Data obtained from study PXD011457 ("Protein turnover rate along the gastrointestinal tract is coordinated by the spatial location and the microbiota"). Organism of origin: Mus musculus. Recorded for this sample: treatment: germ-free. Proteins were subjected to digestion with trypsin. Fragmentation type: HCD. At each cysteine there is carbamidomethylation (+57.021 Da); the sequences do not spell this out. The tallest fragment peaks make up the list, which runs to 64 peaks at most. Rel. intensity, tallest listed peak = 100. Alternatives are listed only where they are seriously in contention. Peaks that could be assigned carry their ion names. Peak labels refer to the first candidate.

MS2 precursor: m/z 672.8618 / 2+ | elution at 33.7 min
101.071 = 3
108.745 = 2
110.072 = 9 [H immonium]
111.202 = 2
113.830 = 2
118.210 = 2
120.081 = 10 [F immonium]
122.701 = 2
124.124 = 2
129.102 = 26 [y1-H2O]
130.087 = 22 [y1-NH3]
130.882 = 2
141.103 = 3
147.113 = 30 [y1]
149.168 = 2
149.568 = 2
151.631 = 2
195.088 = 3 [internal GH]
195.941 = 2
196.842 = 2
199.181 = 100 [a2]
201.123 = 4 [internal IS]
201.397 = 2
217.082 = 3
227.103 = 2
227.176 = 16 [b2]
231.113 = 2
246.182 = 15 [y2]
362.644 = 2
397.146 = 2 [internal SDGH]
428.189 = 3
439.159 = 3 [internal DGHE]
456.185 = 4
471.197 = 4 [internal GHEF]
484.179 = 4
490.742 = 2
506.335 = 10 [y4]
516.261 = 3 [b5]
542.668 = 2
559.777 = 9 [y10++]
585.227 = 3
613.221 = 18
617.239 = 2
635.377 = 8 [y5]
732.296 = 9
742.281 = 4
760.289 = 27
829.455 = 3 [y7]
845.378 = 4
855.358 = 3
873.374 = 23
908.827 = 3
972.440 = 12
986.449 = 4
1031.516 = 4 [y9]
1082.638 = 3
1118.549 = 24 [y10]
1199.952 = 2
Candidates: {"LISSDGHEFIVK": "99%"}
Chemical formula: C61H97N15O19 | Theoretical neutral mass: 1343.7085 Da | Precursor error: +0.4 ppm | Share of listed intensity explained: 63% | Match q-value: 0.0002 | Protein: Elongin-C (Eloc, P83940) | Location: 21-32 | Protein's organism: Mus musculus | Order not shown by the fragments: S4-D5, G6-H7, F9-I10